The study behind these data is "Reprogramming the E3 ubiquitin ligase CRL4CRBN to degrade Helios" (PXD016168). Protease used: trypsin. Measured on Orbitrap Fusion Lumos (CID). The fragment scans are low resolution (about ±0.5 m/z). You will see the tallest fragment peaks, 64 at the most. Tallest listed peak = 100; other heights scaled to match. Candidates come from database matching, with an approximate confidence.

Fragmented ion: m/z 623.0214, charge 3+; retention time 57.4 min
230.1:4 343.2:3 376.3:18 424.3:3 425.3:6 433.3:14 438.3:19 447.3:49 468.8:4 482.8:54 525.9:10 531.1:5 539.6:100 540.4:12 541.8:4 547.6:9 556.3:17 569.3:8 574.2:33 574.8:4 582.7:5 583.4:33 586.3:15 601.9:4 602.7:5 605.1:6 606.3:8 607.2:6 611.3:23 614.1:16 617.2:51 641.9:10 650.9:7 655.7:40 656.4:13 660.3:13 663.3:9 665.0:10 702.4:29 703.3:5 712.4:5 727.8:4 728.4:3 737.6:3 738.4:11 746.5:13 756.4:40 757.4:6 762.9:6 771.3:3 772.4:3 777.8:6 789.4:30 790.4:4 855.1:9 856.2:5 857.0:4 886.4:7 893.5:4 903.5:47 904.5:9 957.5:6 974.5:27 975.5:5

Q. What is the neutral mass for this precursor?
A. 1866.042 Da, calculated as (m/z − 1.00728) × 3.

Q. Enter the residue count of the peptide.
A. 13 residues long.

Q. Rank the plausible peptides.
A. (tmt)-IVGGVTHANSYYK(tmt)
Confidence in the match: almost certain

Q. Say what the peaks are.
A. y1 376.3, y3 702.4, y4 789.4, y5 903.5, y6 974.5, y12^2 762.9, b1 343.2, b6 756.4, b7 893.5, b7^2 447.3, b8^2 482.8, b10^2 583.4, b11^2 665.0, b12^2 746.5, y5-17 886.4, y6-17 957.5, b2-18 424.3, b10-18^2 574.2, b7-18^2 or y9^3 438.3, b9^2 or y2 539.6, b4 or y7^2 556.3, p-18^3 617.2, y3 M+1 703.3, b6 M+1 757.4, y4 M+1 790.4, y5 M+1 904.5, y6 M+1 975.5

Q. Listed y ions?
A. y1, y3, y4, y5, y6 and y12.

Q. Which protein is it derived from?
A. Trimeric intracellular cation channel type B (TMEM38B, Q9NVV0), residues 126 to 138.

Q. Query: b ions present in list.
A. b1, b6, b7, b8, b10, b11 and b12.